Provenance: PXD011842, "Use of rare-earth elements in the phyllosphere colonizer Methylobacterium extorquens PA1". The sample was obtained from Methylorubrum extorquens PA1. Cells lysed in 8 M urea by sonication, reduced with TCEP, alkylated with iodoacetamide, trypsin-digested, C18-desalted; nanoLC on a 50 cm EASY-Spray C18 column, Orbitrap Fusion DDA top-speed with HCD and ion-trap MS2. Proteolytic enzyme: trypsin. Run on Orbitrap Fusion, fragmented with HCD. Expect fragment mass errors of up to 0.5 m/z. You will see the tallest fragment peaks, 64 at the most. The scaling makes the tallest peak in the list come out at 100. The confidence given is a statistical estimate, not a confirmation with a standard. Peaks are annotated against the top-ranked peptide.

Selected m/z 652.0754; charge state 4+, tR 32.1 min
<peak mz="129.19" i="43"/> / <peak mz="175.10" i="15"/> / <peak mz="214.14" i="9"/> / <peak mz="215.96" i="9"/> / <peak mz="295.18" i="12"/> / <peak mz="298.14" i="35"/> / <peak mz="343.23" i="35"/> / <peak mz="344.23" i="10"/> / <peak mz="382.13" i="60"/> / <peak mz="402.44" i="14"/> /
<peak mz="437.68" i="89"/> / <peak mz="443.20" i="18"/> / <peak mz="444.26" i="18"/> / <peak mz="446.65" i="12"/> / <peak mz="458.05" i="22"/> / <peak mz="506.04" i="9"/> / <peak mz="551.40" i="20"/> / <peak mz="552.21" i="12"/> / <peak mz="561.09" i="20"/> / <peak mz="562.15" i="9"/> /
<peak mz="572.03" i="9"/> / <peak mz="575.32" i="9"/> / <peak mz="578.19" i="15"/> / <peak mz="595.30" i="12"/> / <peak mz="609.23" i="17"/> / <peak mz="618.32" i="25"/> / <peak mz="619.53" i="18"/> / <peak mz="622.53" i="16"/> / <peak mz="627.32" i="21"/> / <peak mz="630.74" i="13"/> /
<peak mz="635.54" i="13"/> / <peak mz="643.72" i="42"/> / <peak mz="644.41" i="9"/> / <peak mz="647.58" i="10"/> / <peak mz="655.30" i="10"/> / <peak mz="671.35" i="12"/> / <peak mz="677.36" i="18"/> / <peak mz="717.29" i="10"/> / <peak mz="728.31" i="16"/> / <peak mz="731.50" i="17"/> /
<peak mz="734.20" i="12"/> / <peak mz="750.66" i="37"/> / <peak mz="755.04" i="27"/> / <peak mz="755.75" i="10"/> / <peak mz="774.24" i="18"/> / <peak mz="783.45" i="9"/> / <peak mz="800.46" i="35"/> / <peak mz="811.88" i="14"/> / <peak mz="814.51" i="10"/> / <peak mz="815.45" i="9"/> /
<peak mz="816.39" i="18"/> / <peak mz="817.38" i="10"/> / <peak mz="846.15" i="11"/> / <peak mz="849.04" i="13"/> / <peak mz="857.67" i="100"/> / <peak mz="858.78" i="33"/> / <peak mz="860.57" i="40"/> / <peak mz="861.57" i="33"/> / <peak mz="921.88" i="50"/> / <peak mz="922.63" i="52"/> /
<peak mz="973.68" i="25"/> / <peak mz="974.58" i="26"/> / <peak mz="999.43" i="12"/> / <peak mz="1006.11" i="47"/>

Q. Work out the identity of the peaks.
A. [(175.10, "y1"), (298.14, "y5^2"), (343.23, "y3"), (382.13, "y7^2"), (458.05, "y4"), (578.19, "y5-17 or b11^2"), (595.30, "y5"), (627.32, "y11^2"), (671.35, "a7 or b19^3"), (750.66, "b14^2"), (857.67, "b16^2"), (921.88, "b17^2"), (1006.11, "b19^2")]

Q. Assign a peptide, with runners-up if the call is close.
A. ASETGRPARVEPTFVDEPAHDPAR
Reliability: 99%
Other contenders: none

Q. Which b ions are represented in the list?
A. b14, b16, b17 and b19.

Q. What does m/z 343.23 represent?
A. mz=343.23; ion=y3; description=the last 3 residues (PAR), charge 1+

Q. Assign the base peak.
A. The identity of the m/z 857.67 peak is b16^2: the first 16 residues (ASETGRPARVEPTFVD), charge 2+.